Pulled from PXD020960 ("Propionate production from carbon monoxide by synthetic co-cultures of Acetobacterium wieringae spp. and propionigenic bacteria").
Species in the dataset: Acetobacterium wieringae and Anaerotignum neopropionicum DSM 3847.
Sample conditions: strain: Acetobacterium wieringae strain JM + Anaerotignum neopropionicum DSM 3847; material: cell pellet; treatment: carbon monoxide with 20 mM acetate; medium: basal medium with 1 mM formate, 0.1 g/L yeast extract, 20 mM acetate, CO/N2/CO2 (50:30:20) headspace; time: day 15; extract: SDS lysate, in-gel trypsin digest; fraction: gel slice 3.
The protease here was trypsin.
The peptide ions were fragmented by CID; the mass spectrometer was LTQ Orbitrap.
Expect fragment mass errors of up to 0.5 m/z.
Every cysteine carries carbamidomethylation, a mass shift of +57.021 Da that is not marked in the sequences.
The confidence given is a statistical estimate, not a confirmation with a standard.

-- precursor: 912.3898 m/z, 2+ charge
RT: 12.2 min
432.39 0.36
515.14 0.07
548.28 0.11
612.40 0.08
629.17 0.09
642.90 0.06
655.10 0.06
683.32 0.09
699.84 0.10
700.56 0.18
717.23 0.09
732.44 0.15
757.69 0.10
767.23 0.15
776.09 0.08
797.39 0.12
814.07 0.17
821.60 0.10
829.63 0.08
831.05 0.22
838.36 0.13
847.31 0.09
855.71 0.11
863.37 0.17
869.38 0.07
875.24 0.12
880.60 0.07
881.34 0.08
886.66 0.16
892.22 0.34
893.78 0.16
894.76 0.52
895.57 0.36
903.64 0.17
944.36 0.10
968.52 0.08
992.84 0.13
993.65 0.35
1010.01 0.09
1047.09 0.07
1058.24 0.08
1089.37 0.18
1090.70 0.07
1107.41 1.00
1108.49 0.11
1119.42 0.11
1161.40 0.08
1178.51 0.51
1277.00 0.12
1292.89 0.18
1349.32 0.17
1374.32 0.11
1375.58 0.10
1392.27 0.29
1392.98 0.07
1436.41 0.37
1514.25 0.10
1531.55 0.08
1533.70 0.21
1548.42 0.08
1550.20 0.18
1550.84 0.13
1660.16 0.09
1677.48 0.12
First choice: ICNSGNANTCNADGVEK (confidence 0.99)
Modifications: only the fixed ones
Explained intensity: 50%
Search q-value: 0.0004
Source protein: Arginine biosynthesis bifunctional protein ArgJ (argJ, A0A136WIE1)
Protein positions: 73-89
Taxon: Anaerotignum neopropionicum
Observed mass: 1822.765 Da
Identified fragments:
* 432.39 = y4
* 515.14 = b5-NH3
* 629.17 = b6-NH3
* 717.23 = b7
* 732.44 = y7
* 814.07 = b8-NH3
* 831.05 = b8
* 855.71 = y16++
* 875.24 = y8-NH3
* 892.22 = y8
* 993.65 = y9
* 1089.37 = y10-H2O
* 1107.41 = y10
* 1108.49 = y10 M+1
* 1161.40 = y11-NH3
* 1178.51 = y11
* 1349.32 = y13
* 1374.32 = b13-H2O
* 1392.27 = b13
* 1436.41 = y14
* 1531.55 = b15-NH3
* 1548.42 = b15
* 1677.48 = b16